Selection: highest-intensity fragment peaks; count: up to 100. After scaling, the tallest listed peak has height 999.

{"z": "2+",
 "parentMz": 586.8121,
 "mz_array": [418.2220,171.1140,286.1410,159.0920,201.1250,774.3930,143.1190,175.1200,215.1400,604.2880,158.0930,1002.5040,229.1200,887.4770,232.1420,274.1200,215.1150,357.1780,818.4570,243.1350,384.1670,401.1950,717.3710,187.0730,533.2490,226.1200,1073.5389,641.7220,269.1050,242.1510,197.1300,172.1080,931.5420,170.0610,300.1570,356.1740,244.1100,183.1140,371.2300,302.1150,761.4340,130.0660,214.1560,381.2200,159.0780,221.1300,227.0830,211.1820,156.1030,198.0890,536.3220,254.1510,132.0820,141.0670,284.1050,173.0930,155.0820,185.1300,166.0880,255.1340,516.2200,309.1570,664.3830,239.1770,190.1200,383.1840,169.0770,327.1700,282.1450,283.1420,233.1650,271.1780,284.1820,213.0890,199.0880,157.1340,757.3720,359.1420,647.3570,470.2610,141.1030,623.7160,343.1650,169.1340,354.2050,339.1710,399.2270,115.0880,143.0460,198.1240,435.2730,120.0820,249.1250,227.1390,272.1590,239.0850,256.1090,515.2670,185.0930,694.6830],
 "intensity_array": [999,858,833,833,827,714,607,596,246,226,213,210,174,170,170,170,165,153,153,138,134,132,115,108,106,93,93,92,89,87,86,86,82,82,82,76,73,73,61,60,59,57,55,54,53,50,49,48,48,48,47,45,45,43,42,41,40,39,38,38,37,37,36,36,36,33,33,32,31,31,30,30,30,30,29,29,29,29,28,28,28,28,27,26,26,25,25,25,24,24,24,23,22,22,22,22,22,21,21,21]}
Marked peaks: a2 (143.1190) | internal-LA-CO (157.1340) | y1-NH3 (158.0930) | internal-AD-CO (159.0780) | imm(W) (159.0920) | b2 (171.1140) | y1 (175.1200) | internal-LA (185.1300) | internal-AD (187.0730) | internal-DI-CO (201.1250) | y2-NH3 (215.1150) | internal-DI (229.1200) | y2 (232.1420) | internal-GLA (242.1510) | internal-WG (244.1100) | internal-DW-CO (274.1200) | b3 (286.1410) | internal-ADI (300.1570) | internal-DW (302.1150) | internal-ADIG (357.1780) | a4 (371.2300) | b4 (399.2270) | y3-NH3 (401.1950) | y3 (418.2220) | y4-NH3 (516.2200) | y4 (533.2490) | y5 (604.2880) | y6 (717.3710) | y7-NH3 (757.3720) | y7 (774.3930) | y8 (887.4770) | y9 (1002.5040) | y10 (1073.5389)
First choice: VADIGLADWGR
Match confidence: 99%
Calculated mass: 1171.5986 Da
Matched intensity: 73%
Bonds covered: 10 of 10
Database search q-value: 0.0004
Measured neutral mass: 1171.610 Da
Residues whose order the peaks leave open: none

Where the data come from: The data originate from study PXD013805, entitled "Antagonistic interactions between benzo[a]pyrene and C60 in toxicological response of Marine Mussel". Derived from Mytilus galloprovincialis. Digestive gland homogenised in RIPA buffer; 100 µg protein digested by FASP with trypsin, STAGE-tip cleanup; nano RSLC separation, positive ESI on Orbitrap Velos Pro, data-dependent top-10 CID, label-free. The sample: material: digestive gland. Digest: trypsin. The data come from LTQ Orbitrap Velos.